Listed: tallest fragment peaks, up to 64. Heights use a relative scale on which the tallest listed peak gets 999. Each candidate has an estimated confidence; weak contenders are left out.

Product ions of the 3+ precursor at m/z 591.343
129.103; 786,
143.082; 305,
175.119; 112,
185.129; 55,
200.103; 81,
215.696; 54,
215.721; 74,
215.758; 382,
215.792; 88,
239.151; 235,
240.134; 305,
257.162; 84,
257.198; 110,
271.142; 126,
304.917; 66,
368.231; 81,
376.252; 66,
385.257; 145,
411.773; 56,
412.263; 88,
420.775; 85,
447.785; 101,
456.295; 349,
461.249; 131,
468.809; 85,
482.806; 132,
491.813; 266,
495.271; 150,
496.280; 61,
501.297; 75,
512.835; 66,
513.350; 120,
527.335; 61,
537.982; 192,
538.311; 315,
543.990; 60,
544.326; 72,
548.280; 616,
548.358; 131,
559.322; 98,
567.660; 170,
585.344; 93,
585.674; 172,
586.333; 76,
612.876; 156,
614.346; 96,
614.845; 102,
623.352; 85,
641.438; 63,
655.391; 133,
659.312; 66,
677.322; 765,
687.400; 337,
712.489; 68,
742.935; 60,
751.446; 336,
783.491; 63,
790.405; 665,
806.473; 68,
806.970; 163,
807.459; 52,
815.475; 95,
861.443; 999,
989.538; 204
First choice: AAQKKQKKALESTNAR (secure)
Calculated mass: 1771.0064 Da | Explained intensity: 70% | Cleavages seen: 12 of 15 | Order taken from the database: T13-A15
Interpreted peaks:
mz,ion
143.082,b2
175.119,y1
185.129,int. AL
200.103,int. AQ
257.162,int. QK
257.198,int. KK
271.142,b3
385.257,int. QKK
447.785,b8-17^2
456.295,b8^2
461.249,y4
482.806,b9-18^2
491.813,b9^2
495.271,y9^2
501.297,y13^3
513.350,int. KKQK
527.335,b5
543.990,y14^3
544.326,y14^3 iso1
548.280,y5
548.358,b10^2
559.322,y10^2
585.344,precursor-18^3
585.674,precursor-17^3
612.876,b11^2
614.346,y11-18^2
614.845,y11-17^2
623.352,y11^2
655.391,b6
659.312,y6-18
677.322,y6
687.400,y12^2
742.935,y13-17^2
751.446,y13^2
783.491,b7
790.405,y7
806.473,y14-18^2
806.970,y14-17^2
815.475,y14^2
861.443,y8
989.538,y9

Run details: Taxonomy: Hermetia illucens. No protease was used to prepare these peptides. The fragmentation method was HCD, and the measurements were made on Q Exactive HF-X.